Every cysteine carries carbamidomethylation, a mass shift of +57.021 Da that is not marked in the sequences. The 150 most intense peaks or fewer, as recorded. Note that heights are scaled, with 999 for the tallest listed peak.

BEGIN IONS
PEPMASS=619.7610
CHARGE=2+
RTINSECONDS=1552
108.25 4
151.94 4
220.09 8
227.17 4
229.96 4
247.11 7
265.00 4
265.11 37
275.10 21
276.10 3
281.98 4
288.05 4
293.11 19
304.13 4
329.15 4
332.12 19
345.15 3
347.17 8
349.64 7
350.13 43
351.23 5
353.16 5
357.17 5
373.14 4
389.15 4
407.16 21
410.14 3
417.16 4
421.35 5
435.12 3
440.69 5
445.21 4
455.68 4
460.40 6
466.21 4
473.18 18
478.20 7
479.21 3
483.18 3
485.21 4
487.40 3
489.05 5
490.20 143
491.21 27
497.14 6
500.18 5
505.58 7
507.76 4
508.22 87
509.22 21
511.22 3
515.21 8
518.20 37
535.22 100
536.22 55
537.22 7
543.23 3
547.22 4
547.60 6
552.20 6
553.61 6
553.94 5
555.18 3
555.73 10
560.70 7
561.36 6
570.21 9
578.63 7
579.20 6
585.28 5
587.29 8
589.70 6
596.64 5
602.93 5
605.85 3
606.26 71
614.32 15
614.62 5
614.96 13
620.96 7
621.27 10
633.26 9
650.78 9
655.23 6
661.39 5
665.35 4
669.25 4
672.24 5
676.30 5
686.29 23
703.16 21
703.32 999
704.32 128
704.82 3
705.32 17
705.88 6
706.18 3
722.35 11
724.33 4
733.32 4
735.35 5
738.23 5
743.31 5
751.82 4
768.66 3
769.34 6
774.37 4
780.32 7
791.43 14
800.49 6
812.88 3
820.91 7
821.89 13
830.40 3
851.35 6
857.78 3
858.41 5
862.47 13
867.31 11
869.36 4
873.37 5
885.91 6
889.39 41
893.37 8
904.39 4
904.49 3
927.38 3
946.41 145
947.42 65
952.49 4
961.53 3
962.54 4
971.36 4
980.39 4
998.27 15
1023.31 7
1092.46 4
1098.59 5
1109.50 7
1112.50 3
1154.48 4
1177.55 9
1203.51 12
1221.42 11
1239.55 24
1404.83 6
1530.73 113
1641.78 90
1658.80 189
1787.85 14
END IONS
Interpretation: EYGWPAGMGDR, probability 99%
Calculated mass: 1237.5186 Da
Bonds covered: 7 of 10
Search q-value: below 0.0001
Protein's organism: Periconia digitata
Precursor neutral mass: 1237.507 Da
Residues whose order the peaks leave open: E1-Y2, G9-R11
Assigned peaks:
- 265.11: a2
- 275.10: b2-H2O
- 276.10: b2-H2O iso1
- 293.11: b2
- 329.15: y3-H2O
- 332.12: b3-H2O
- 347.17: y3
- 350.13: b3
- 445.21: y8 2+
- 478.20: y4
- 479.21: y4 iso1
- 518.20: b4-H2O
- 535.22: y5
- 536.22: y5 iso1
- 606.26: y6
- 633.26: b5
- 686.29: b6-H2O
- 703.32: y7
- 704.32: y7 iso1
- 705.32: y7 iso2
- 743.31: b7-H2O
- 889.39: y8
- 946.41: y9
- 947.42: y9 iso1
- 1092.46: y10-NH3
Likely also present: AEQSDTEHVAMVSDLVK [z=3] - y7 791.43, y8 862.47, y9 961.53, y10 1098.59, y14 1530.73, y15 1658.80

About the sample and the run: The specimen is from Periconia digitata. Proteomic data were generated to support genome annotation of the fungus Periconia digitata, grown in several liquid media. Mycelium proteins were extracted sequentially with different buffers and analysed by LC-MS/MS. Sample conditions: strain: Y3 (CNCM I-4278); material: mycelium. Digested with trypsin. The instrument in this experiment was timsTOF Pro.